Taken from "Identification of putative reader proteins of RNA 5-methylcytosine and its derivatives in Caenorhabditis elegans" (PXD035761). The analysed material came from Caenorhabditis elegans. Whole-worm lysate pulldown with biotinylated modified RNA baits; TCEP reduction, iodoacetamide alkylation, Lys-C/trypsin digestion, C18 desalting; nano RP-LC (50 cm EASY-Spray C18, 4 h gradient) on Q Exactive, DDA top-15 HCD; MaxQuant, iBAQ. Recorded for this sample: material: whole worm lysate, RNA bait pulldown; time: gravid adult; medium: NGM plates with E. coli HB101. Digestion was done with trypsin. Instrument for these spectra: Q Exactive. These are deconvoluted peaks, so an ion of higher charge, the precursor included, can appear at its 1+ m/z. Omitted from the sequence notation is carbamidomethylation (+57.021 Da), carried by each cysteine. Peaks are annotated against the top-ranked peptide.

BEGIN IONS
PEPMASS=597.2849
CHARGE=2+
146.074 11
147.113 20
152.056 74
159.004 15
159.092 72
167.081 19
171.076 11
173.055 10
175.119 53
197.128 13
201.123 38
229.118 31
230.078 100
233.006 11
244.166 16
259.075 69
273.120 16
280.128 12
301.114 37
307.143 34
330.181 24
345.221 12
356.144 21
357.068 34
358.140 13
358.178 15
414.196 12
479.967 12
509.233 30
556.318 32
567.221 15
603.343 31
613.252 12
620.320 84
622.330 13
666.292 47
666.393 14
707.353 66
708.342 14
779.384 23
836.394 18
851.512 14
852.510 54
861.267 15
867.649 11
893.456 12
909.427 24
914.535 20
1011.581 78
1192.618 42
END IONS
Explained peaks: [(175.119, "y1"), (330.181, "a3"), (345.221, "y3"), (358.178, "b3"), (556.318, "y6-CH4SO"), (613.252, "b6-H2O"), (620.320, "y6"), (707.353, "y7"), (836.394, "y8")]
Suggested sequence: (-17.03)-QFVESGAM(+15.99)AVR (0.99)
Modifications: cyclisation to pyroglutamate on the N-terminus and oxidation on M8
Molecular formula: C51H80N14O17S
Calculated mass: 1192.5547 Da
Mass error: +0.5 ppm
Bonds covered: 5 of 10
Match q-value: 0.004
From protein: T-complex protein 1 subunit alpha (cct-1, P41988)
Protein positions: 302-312
Species: Caenorhabditis elegans
Order taken from the database: Q1-V3, G6-M8, A9-V10